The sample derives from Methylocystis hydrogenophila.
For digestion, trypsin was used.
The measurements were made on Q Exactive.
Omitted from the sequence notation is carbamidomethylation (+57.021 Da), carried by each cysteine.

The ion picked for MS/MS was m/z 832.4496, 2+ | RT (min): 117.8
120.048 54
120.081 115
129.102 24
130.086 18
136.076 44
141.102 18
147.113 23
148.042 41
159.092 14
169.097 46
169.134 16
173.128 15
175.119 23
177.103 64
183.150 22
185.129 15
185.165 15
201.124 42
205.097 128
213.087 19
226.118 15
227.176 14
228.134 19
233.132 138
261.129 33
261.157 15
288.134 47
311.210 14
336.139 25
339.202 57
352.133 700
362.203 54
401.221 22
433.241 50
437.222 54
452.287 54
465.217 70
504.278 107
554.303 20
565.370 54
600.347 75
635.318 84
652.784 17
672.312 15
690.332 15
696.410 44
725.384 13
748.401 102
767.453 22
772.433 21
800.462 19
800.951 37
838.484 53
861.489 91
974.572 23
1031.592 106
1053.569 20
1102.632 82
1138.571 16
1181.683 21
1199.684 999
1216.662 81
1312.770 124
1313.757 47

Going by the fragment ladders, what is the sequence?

Taking the precursor at m/z 832.4496 with its charge of 2+, we get a neutral mass of 1662.885 Da.

From a start of water plus a proton (19.018), the y ions read from the C-terminal end:
y1 147.113: +128.095 = K
y3 362.203: +215.090 = a mass that would fit N + T, or Q + S
y4 433.241: +71.038 = A
y5 504.278: +71.037 = A
y6 635.318: +131.040 = M
y7 748.401: +113.083 = L/I
y8 861.489: +113.088 = L/I
y9 974.572: +113.083 = L/I
y10 1031.592: +57.020 = G
y11 1102.632: +71.040 = A
y12 1199.684: +97.052 = P
y13 1312.770: +113.086 = L/I
What remains between the final y ion and the whole peptide (MH+)? 351.12 = a stretch of undetermined residues

b ions: N-terminus first, starting mass one proton (1.007):
b2 205.097: +204.090 = a mass that would fit F + G
b3 352.133: +147.036 = M(+15.99)
b4 465.217: +113.084 = L/I
b? 690.332: +225.115 = a mass that would fit P + Q

Result: [204.090]M[Oxidation]LPAGLLLMAA[215.090]K, incomplete where a mass is shown. Any L could be I.

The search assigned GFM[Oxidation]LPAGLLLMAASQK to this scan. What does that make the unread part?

204.090 Da is GF, whose residues add up to 204.090.
215.090 Da is SQ, whose residues add up to 215.091.
Calculated mass 1662.884 Da; observed 1662.885 Da.

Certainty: 0.99
Fragment ions:
ion	m/z
imm(F)	120.08
y1-H2O	129.10
y1-NH3	130.09
int(PA-CO)	141.10
y1	147.11
int(PA)	169.10
a2	177.10
b2	205.10
int(PAG)	226.12
int(LL)	227.18
int(M[Oxidation]L-CO)	233.13
int(M[Oxidation]L)	261.13
b3-CH4SO	288.13
int(LPAG)	339.20
b3	352.13
y3	362.20
b4-CH4SO	401.22
y4	433.24
a4	437.22
int(PAGLL)	452.29
b4	465.22
y5	504.28
int(PAGLLL)	565.37
y12^2	600.35
y6	635.32
b7-H2O	672.31
b7	690.33
y7	748.40
y8	861.49
y9	974.57
y10	1031.59
y11	1102.63
y12	1199.68
y13	1312.77